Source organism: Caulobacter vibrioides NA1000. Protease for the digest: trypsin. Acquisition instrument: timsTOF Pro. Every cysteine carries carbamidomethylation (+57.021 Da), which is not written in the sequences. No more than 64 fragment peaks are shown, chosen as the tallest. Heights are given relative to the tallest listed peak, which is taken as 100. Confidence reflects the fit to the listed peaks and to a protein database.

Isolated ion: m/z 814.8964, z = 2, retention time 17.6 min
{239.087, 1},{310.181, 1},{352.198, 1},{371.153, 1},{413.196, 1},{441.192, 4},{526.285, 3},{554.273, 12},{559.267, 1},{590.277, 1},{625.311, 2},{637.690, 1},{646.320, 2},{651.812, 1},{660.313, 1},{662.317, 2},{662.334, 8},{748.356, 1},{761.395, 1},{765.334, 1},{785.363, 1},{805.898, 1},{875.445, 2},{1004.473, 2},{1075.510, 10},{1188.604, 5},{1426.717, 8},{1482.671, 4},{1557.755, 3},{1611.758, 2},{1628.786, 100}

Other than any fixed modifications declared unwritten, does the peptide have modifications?
No reportable modification.

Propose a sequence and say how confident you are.
AMTHIAENVGGTHYK, almost certain, 99%

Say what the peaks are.
y2 at 310.181, y6 at 662.317, y7 at 761.395, y8 at 875.445, y9 at 1004.473, y10 at 1075.510, y11 at 1188.604, y13 at 1426.717, y14 at 1557.755, b4 at 441.192, b5 at 554.273, b6 at 625.311, b13(2+) at 660.313, b14 at 1482.671, a4 at 413.196, precursor-18(2+) at 805.898, precursor at 1628.786, internal THI at 352.198

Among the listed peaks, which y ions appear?
y2, y6, y7, y8, y9, y10, y11, y13 and y14.